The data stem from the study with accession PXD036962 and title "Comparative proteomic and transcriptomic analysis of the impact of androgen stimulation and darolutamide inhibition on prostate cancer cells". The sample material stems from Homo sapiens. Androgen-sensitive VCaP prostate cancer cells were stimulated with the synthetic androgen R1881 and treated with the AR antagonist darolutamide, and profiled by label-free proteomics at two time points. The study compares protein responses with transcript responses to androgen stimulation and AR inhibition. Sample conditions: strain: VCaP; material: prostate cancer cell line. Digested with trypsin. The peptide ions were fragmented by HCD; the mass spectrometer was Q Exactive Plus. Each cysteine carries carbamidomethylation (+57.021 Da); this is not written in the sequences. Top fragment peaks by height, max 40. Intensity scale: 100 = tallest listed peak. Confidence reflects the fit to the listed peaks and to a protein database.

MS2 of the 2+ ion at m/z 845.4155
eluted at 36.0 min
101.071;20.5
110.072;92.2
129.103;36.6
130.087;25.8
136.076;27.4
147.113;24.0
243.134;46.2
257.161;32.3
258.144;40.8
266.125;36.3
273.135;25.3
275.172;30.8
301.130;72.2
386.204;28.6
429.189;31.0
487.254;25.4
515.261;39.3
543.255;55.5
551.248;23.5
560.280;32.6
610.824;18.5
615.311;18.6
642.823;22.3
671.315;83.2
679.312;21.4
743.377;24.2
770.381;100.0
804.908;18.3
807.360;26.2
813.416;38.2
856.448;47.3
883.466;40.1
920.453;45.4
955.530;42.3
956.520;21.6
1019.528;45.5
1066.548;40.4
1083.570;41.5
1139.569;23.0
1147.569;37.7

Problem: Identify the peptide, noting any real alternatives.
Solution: LEYHQVIQQM(ox)EQK, 0.99

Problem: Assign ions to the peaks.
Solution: 147.113 y1, 275.172 y2, 551.248 y4, 679.312 y5, 807.360 y6, 920.453 y7, 1019.528 y8, 1147.569 y9, 642.823 y10(2+), 243.134 b2, 543.255 b4, 671.315 b5, 770.381 b6, 883.466 b7, 1139.569 b9, 129.103 y1-H2O, 130.087 y1-NH3, 257.161 y2-H2O, 258.144 y2-NH3, 386.204 y3-H2O, 487.254 y4-CH4SO, 615.311 y5-CH4SO, 856.448 y7-CH4SO, 610.824 y10-CH4SO(2+), 515.261 a4, 813.416 p-CH4SO(2+), 266.125 int(HQ), 273.135 int(YH-CO), 301.130 int(YH), 429.189 int(YHQ), 101.071 immonium Q, 110.072 immonium H, 136.076 immonium Y

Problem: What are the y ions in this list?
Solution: y1, y2, y4, y5, y6, y7, y8, y9 and y10.

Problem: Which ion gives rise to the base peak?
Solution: What appears at m/z 770.381 is b6, namely the first 6 residues (LEYHQV), charge 1+.